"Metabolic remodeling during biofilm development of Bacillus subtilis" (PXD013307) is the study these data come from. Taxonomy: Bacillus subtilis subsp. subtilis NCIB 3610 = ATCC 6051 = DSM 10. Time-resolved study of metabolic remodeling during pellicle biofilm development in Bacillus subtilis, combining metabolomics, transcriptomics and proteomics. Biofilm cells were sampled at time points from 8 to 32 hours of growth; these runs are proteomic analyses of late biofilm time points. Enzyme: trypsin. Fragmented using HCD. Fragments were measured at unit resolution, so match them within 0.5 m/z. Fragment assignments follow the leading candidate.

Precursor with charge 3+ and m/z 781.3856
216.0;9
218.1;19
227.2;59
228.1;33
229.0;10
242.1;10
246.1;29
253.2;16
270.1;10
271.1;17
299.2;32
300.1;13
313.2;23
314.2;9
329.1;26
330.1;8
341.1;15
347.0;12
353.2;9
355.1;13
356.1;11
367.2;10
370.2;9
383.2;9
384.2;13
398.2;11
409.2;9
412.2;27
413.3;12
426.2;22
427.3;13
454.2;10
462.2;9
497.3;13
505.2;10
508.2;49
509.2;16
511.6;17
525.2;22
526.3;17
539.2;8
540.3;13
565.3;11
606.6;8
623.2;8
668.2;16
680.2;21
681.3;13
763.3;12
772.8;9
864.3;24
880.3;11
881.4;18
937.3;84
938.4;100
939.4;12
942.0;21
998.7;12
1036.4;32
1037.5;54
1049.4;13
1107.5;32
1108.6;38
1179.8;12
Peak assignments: 218.1 is a2 | 246.1 is y2 | 299.2 is y3-H2O | 347.0 is b3 | 384.2 is y7^2 or y11^3 | 565.3 is y5 | 680.2 is y6 | 864.3 is y8 | 942.0 is y18^2 | 998.7 is y19^2 | 1049.4 is y20^2 or b20^2
Proposed peptides:
- NMTLSQMDVATSAKPSDTFAVK: probable
Mods: none
Molecular formula: C99H164N26O35S2
Calculated monoisotopic mass: 2341.1294 Da
Matched intensity: 16%
Bonds covered: 6 of 21
Source protein: Sporulation protein YdcC (ydcC, P96619)
Location: 211-232
Taxon: Bacillus subtilis